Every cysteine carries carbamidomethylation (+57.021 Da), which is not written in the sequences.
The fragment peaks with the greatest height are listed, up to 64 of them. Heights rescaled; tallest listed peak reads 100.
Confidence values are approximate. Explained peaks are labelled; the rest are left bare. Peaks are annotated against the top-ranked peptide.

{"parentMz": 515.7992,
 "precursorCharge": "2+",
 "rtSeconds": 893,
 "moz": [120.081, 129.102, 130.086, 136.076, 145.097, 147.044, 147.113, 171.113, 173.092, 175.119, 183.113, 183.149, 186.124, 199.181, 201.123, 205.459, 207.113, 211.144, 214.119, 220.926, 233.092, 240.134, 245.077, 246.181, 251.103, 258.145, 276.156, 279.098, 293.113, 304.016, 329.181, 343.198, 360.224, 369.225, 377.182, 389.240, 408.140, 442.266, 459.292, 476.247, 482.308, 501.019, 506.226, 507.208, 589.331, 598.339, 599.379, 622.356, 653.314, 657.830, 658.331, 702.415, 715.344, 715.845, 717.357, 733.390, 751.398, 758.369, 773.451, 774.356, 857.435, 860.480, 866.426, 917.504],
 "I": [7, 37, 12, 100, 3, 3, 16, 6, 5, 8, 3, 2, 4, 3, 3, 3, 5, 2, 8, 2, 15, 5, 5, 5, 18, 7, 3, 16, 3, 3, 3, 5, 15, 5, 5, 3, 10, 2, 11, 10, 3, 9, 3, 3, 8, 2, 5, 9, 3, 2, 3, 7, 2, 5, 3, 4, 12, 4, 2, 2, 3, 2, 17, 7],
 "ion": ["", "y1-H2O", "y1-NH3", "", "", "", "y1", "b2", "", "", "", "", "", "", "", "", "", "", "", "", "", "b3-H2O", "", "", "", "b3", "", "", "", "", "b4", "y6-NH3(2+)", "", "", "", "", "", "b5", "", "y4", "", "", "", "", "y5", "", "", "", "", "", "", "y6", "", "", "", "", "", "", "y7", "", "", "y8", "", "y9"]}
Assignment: LGSALLSNQK (prob. 99%)
Chemical formula: C44H79N13O15 | Bonds covered: 7 of 9 | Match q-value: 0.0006 | Protein: Isoform 2 of NACHT, LRR and PYD domains-containing protein 7 (NLRP7, Q8WX94-2) | Cleavage: one end was not made by the enzyme

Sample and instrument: Sample: Homo sapiens. Sample conditions: material: oocyte (single cell); time: germinal vesicle stage; treatment: none (immature). Protein cleavage by trypsin. Mass spectrometer: Q Exactive HF. Fragmentation method: HCD.